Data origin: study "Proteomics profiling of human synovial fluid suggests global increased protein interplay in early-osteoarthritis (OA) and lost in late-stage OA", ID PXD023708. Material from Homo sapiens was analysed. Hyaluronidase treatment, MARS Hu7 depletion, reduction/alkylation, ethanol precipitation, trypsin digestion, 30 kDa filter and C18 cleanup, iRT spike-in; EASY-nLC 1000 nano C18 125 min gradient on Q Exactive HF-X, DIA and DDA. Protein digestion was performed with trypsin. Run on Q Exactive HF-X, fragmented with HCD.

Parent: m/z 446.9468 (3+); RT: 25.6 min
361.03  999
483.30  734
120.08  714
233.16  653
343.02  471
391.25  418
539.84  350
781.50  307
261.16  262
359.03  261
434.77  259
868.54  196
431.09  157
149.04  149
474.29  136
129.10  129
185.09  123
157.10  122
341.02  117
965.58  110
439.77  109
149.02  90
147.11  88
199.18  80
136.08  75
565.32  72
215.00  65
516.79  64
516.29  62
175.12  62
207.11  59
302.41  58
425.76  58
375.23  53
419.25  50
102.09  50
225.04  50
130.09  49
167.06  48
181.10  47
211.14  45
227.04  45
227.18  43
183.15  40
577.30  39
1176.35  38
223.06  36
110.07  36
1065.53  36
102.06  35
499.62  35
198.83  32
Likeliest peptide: FIIPSPK(cam)RPVK
Est. probability: 0.70
Neutral mass: 1337.819 Da
Interpreted peaks: 120.08 -> imm(F) | 129.10 -> y1-H2O | 130.09 -> y1-NH3 | 147.11 -> y1 | 157.10 -> PS-CO internal | 183.15 -> IP-CO internal | 185.09 -> PS internal | 199.18 -> II-CO internal | 211.14 -> IP internal | 227.18 -> II internal | 233.16 -> a2 | 261.16 -> b2 | 391.25 -> y6 2+ | 425.76 -> y7-H2O 2+ | 434.77 -> y7 2+ | 474.29 -> y8-H2O 2+ | 483.30 -> y8 2+ | 539.84 -> y9 2+ | 781.50 -> y6 | 868.54 -> y7 | 965.58 -> y8